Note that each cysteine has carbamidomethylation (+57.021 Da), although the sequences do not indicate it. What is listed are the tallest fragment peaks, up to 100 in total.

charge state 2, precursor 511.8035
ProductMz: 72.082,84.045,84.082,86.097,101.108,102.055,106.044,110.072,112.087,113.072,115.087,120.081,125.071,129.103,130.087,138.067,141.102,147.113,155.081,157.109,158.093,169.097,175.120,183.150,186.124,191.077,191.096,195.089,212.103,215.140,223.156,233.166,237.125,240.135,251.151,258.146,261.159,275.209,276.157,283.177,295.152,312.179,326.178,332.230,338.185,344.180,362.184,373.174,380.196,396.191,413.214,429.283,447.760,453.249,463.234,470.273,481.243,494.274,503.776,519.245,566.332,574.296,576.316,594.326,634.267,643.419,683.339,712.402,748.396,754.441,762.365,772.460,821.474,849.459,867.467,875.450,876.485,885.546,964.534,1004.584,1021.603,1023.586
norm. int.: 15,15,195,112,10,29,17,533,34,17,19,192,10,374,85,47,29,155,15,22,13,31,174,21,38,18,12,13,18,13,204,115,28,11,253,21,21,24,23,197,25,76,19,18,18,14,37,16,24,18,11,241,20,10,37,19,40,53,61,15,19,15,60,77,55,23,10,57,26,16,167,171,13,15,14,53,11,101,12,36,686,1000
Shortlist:
  HLETLPGKK (prob. 99%)
Modifications: none
Formula: C46H79N13O13
Precursor error: +0.4 ppm
Explained intensity: 47%
Fragment assignments:
ion	m/z
imm. E-H2O	84.045
imm. K-NH3	84.082
imm. L/I	86.097
imm. K	101.108
imm. E	102.055
imm. H	110.072
y_1-H2O	129.103
y_1-NH3	130.087
y_1	147.113
a_2	223.156
b_2	251.151
y_2	275.209
internal PGK	283.177
y_3	332.230
internal LET	344.180
b_3-H2O	362.184
b_3	380.196
y_4	429.283
a_4	453.249
b_4-H2O	463.234
b_4	481.243
a_5	566.332
b_5-H2O	576.316
b_5	594.326
y_6	643.419
b_7	748.396
y_7-H2O	754.441
y_7	772.460
y_8	885.546

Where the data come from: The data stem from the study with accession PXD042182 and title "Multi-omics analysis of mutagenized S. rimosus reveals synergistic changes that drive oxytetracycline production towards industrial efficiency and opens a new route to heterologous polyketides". Species of origin: Streptomyces rimosus subsp. rimosus. Recorded for this sample: material: cells. Peptides were generated by digestion with trypsin. MS/MS acquired on Q Exactive HF. These are deconvoluted peaks, so an ion of higher charge, the precursor included, can appear at its 1+ m/z.